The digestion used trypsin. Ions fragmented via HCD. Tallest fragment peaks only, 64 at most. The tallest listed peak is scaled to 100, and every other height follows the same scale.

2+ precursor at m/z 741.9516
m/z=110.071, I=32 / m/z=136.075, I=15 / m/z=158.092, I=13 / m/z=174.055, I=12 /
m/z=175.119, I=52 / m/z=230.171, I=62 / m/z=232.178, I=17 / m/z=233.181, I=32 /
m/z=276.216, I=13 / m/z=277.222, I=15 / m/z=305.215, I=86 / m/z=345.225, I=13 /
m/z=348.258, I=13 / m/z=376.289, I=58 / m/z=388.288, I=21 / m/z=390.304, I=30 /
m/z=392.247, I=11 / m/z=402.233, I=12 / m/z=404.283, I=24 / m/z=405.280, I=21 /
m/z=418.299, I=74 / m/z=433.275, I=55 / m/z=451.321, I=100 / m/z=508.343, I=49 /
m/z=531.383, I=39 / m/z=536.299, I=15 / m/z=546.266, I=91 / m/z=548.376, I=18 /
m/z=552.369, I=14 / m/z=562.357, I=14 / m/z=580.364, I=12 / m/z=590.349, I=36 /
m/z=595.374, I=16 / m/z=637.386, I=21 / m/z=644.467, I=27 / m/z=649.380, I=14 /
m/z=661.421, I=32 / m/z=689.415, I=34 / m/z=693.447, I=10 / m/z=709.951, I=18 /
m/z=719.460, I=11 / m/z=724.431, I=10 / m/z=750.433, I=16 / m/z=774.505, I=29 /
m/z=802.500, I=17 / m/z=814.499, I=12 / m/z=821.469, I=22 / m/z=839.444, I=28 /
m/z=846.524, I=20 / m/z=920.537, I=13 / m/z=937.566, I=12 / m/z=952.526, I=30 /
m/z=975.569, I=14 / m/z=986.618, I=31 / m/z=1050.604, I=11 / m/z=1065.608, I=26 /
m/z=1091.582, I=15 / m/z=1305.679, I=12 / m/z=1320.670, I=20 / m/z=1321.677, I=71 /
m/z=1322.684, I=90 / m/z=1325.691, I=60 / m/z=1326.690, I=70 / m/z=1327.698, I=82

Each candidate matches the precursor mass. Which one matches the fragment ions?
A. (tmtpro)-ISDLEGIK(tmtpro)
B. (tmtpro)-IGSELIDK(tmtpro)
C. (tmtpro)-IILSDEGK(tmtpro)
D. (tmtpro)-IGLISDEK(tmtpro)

(tmtpro)-IILSDEGK(tmtpro), labeled C.

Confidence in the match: 0.99
Peak labels: 305.22 is cleaved tag, 390.30 is a1, 418.30 is b1, 451.32 is y1, 508.34 is y2, 531.38 is b2, 637.39 is y3, 644.47 is b3, 839.44 is y5, 846.52 is b5, 952.53 is y6, 975.57 is b6, 1065.61 is y7